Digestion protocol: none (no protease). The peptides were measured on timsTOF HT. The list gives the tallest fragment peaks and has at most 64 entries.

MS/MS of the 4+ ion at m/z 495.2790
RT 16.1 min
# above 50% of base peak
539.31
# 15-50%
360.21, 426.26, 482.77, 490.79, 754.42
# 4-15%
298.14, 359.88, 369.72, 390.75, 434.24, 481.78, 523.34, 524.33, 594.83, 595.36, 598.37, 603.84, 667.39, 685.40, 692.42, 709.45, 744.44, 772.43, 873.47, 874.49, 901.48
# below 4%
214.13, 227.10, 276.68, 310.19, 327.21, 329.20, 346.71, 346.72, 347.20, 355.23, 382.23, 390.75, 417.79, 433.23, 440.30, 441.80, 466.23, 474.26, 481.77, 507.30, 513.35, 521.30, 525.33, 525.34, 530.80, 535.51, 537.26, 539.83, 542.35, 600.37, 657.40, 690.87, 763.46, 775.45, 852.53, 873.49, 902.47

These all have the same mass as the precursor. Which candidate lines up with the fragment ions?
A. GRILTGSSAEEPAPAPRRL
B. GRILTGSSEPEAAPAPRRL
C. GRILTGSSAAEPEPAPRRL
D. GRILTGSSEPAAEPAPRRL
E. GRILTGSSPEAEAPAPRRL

Option: B; peptide: GRILTGSSEPEAAPAPRRL. Matched b and y ions per candidate: 11 for A, 16 for B, 10 for C, 14 for D and 12 for E.

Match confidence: 99%
Peak assignments:
  214.13 b2
  298.14 internal-PEA
  310.19 b3-NH3
  327.21 b3
  346.71 y6-NH3++
  355.23 y6++
  359.88 y10+++
  382.23 y7-NH3++
  390.75 y7++
  426.26 y8++
  440.30 b4
  466.23 internal-PEAAP
  481.78 y9-H2O++
  490.79 y9++
  523.34 b5-H2O
  524.33 y4-NH3
  530.80 y10-NH3++
  537.26 internal-PEAAPA
  539.31 y10++
  594.83 y11-H2O++
  595.36 y5-NH3
  598.37 b6
  603.84 y11++
  657.40 a7
  667.39 b7-H2O
  685.40 b7
  690.87 y13++
  692.42 y6-NH3
  709.45 y6
  744.44 a8
  754.42 b8-H2O
  763.46 y7-NH3
  772.43 b8
  901.48 b9